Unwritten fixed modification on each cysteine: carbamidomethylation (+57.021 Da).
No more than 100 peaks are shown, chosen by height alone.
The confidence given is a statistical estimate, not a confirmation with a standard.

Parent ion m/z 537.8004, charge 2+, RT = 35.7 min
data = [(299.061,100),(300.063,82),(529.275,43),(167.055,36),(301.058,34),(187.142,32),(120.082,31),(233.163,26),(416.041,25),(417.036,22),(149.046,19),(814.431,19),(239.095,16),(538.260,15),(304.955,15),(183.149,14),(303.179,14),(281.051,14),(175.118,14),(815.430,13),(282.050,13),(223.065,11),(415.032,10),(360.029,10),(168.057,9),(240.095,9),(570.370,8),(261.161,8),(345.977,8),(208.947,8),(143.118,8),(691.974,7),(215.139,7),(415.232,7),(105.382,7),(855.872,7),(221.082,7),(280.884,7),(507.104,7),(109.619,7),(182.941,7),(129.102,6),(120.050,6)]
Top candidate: LFTAIPEQR
Chance of being right: 99%
Formula: C49H79N13O14 | Error: -0.6 ppm | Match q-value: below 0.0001 | Protein match: Homoserine kinase (thrB, P9WKE7) | Species: Mycobacterium tuberculosis | Residues the ladder does not order: L1-F2, T3-I5, P6-E7
Fragment ions:
  120.082 Imm-F
  175.118 y1
  233.163 a2
  261.161 b2
  303.179 y2
  415.232 b4-H2O
  529.275 y4

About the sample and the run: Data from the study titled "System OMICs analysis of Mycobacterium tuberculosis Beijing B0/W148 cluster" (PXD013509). The biological source of the sample is Mycobacterium tuberculosis. Conditions of this sample: material: cells; medium: Middlebrook 7H9 with OADC; extract: whole-cell lysate, in-gel trypsin digest. The protease used was trypsin. The peptides were measured on Q Exactive.